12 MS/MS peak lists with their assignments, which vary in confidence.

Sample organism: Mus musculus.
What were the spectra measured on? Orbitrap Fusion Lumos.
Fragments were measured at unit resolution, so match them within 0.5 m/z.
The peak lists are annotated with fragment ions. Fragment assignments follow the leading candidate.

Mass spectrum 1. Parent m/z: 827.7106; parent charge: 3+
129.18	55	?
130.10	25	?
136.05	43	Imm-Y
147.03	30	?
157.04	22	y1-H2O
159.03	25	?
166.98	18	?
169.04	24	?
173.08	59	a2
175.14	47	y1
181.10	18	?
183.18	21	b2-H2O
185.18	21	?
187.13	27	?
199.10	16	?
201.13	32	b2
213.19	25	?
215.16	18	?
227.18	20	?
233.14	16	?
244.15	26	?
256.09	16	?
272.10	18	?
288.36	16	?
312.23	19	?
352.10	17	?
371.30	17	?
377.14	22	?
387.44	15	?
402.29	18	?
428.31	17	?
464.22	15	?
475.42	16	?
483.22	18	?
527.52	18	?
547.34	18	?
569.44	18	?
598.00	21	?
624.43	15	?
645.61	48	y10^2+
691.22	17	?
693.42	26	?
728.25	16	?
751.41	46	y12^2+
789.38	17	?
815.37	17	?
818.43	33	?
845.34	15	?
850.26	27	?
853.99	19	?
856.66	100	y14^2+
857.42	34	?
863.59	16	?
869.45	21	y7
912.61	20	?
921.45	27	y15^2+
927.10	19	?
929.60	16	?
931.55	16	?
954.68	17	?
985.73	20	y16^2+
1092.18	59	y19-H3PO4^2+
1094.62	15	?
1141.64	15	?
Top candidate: TVSGS(+79.97)EEPLPDTYRPPEELER - 75%; or TVS(+79.97)GSEEPLPDTYRPPEELER - 20%
From protein: Opalin (Opalin, Q7M750)

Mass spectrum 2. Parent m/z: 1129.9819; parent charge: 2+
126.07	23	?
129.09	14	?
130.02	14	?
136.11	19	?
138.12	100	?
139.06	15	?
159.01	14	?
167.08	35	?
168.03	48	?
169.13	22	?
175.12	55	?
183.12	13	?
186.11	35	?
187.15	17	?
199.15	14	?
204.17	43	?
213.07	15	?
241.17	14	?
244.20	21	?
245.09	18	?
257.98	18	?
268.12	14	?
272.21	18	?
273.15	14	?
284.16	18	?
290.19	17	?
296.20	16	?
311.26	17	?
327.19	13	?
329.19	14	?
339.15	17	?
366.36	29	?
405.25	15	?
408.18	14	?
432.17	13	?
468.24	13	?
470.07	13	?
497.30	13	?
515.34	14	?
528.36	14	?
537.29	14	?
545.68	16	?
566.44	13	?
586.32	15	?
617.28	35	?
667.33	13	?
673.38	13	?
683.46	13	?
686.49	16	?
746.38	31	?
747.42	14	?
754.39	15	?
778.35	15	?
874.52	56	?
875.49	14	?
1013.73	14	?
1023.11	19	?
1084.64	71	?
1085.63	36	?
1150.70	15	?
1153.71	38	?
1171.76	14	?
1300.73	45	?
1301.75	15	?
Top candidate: not identified

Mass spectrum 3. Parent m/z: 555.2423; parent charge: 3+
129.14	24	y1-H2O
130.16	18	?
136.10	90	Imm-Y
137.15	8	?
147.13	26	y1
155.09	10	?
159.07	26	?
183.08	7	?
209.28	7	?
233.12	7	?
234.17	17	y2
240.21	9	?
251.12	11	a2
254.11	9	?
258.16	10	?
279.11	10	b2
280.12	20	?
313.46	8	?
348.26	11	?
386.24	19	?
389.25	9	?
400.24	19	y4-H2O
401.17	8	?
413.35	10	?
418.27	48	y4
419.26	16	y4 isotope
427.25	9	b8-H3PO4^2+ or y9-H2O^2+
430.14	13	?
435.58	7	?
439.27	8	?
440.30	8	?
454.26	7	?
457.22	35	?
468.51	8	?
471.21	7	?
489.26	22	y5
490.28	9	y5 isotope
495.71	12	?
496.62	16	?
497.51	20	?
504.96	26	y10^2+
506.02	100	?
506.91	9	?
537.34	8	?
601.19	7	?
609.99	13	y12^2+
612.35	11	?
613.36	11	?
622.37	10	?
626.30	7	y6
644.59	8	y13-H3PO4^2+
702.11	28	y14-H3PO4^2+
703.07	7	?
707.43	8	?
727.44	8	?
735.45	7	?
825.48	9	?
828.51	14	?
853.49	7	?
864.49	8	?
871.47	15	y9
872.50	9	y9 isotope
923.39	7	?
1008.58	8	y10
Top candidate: YDS(+79.97)PLHSASHAPSSK - 90%
PTMs: phosphorylation on S3
Monoisotopic mass: 1662.7039 Da
From protein: Actin-binding LIM protein 1 (Ablim1, Q8K4G5)
Order not fixed by the main ion series: Y1-D2, P4-L5, S7-S9, P12-S13

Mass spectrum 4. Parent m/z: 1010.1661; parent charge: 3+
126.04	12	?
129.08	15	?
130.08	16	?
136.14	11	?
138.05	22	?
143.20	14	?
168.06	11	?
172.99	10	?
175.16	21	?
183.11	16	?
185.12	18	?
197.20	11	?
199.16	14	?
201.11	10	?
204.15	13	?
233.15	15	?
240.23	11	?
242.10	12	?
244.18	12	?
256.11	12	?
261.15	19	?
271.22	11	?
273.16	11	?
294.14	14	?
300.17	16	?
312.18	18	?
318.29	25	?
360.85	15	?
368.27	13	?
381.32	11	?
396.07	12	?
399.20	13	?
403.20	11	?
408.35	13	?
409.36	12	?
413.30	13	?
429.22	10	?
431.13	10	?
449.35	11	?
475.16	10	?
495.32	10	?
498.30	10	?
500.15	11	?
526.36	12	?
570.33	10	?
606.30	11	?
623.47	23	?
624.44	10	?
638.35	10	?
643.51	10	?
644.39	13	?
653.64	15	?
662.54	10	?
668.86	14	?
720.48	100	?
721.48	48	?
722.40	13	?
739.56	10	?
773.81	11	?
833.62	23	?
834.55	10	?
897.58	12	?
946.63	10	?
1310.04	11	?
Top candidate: unknown

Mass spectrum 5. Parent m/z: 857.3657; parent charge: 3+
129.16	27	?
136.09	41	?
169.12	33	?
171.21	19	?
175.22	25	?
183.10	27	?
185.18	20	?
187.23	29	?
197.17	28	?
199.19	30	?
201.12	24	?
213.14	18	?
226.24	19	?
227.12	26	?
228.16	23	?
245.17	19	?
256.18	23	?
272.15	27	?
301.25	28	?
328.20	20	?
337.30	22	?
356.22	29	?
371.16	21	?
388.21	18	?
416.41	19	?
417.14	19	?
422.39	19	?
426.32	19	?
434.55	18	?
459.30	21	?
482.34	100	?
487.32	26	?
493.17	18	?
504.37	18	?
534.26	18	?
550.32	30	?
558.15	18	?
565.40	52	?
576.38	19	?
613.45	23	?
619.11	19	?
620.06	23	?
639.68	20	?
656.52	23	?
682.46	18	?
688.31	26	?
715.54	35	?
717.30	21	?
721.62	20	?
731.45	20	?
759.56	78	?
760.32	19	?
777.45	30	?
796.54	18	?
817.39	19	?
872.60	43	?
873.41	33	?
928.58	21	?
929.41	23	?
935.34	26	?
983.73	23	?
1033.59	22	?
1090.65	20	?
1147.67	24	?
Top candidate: unidentified

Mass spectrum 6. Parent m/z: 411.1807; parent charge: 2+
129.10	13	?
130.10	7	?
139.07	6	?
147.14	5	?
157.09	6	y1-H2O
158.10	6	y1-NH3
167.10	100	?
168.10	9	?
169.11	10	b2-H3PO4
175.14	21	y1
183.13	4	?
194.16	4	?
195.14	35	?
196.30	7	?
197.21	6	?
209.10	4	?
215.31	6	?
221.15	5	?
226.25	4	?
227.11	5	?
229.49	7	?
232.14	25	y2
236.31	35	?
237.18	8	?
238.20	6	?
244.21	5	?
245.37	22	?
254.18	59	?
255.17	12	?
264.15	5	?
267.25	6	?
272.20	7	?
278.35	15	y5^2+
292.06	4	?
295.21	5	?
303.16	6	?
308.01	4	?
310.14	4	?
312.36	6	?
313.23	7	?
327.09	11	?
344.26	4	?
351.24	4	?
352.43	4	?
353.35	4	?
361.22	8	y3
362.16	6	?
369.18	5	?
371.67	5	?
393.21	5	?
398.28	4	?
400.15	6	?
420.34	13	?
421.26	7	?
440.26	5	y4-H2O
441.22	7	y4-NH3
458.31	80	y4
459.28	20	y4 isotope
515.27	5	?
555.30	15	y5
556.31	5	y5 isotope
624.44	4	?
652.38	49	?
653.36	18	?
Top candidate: VS(+79.97)PPEGR - 99%
PTMs: phosphorylation on S2
Monoisotopic mass: 820.3480 Da
From protein: Ubiquitin carboxyl-terminal hydrolase MINDY-2 (Mindy2, Q6PDI6)
Order not fixed by the main ion series: V1-S2

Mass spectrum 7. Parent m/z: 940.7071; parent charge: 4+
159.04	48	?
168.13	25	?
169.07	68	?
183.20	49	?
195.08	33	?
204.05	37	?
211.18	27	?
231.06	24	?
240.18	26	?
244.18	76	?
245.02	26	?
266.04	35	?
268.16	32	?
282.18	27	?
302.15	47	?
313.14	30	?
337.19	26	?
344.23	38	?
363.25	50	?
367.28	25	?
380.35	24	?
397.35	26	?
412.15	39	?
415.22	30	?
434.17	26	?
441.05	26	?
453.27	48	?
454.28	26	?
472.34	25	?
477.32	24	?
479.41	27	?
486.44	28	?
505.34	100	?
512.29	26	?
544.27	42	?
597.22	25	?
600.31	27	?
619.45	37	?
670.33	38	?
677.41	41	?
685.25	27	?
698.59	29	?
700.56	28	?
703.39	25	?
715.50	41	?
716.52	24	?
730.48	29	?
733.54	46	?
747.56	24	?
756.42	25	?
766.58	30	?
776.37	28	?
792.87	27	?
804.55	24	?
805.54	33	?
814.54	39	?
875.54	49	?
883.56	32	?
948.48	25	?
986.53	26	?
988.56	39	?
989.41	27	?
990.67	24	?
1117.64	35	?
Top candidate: unidentified

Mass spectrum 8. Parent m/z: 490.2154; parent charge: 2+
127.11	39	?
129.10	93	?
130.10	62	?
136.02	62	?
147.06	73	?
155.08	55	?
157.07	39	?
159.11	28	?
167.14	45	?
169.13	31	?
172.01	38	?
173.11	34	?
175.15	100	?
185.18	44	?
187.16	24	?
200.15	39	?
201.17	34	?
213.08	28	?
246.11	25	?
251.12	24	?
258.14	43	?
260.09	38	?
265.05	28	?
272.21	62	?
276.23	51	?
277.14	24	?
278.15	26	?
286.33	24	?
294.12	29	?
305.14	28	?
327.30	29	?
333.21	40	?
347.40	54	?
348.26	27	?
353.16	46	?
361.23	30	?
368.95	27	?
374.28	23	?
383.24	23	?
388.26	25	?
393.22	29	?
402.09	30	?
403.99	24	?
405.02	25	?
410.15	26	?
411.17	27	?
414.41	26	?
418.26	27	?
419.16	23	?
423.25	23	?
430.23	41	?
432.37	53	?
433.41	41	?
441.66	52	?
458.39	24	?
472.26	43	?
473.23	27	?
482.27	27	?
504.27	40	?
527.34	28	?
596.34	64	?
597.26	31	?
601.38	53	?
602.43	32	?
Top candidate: none found

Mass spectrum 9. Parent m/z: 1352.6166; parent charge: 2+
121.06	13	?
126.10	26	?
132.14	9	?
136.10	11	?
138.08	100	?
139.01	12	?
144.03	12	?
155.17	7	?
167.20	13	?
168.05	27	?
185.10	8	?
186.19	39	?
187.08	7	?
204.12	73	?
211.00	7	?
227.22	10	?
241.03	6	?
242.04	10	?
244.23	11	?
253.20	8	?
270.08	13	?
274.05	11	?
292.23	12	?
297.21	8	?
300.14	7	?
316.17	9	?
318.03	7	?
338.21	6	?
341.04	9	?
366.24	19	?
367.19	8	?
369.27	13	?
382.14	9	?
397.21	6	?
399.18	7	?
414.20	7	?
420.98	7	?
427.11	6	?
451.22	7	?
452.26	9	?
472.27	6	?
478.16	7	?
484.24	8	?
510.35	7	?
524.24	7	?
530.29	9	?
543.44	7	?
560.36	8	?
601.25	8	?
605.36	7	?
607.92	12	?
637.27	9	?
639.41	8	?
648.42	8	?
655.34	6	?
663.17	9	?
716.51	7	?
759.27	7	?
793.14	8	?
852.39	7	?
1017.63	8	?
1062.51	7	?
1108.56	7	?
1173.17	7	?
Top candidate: no confident match

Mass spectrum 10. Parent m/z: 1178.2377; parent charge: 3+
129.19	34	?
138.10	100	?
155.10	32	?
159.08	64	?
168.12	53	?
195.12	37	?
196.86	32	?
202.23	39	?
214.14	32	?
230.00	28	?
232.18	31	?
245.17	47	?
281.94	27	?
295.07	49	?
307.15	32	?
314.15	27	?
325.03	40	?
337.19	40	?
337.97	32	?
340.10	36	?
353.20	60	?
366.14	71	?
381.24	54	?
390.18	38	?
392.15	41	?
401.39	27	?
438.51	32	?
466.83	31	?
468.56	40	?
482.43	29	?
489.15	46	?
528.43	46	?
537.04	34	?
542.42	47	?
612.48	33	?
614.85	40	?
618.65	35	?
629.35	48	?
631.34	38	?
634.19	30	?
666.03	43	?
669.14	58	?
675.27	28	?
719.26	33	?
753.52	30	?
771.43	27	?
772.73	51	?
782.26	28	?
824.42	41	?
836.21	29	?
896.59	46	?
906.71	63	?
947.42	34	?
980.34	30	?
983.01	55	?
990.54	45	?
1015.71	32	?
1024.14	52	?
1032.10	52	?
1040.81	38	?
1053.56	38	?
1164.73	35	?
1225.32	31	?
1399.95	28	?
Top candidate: unidentified

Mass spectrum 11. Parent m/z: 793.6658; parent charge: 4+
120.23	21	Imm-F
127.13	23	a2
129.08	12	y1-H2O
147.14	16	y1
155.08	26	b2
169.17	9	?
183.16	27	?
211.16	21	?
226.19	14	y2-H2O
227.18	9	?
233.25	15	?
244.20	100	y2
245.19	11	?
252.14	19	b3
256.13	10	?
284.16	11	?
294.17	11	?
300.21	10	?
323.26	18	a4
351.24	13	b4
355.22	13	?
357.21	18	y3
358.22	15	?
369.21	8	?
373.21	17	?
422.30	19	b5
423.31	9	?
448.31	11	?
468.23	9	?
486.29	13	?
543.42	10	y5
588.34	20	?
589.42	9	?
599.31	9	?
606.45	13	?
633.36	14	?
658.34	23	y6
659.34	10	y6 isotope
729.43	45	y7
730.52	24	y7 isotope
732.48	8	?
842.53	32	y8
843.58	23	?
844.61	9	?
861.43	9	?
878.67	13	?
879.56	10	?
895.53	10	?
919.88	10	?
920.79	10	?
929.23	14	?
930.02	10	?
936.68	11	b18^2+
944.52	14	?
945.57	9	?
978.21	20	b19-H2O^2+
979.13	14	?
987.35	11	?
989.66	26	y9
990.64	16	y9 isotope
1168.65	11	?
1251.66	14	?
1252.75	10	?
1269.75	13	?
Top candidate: GPPVATT(+79.97)PPLPPHLSAEETPLFLADSVIPK - 45%; or GPPVATTPPLPPHLSAEET(+79.97)PLFLADSVIPK - 30%; or GPPVATTPPLPPHLS(+79.97)AEETPLFLADSVIPK - 10%; or GPPVAT(+79.97)TPPLPPHLSAEETPLFLADSVIPK - 5%
From protein: Metabotropic glutamate receptor 1 (Grm1, P97772)

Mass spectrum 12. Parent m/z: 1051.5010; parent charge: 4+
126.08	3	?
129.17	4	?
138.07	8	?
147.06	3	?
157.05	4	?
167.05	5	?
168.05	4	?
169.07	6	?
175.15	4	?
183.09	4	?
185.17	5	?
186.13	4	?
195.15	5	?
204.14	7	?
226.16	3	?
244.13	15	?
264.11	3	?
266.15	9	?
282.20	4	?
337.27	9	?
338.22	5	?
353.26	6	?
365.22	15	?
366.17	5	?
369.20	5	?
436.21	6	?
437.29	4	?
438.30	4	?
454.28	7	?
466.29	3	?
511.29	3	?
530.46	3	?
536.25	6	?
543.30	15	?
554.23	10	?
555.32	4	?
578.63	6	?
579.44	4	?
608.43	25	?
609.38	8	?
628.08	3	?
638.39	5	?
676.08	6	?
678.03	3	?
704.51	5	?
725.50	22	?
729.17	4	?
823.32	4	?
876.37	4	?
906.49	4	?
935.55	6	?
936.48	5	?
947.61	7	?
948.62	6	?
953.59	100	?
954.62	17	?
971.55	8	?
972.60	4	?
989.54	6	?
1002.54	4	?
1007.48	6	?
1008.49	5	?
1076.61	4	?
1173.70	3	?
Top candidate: unidentified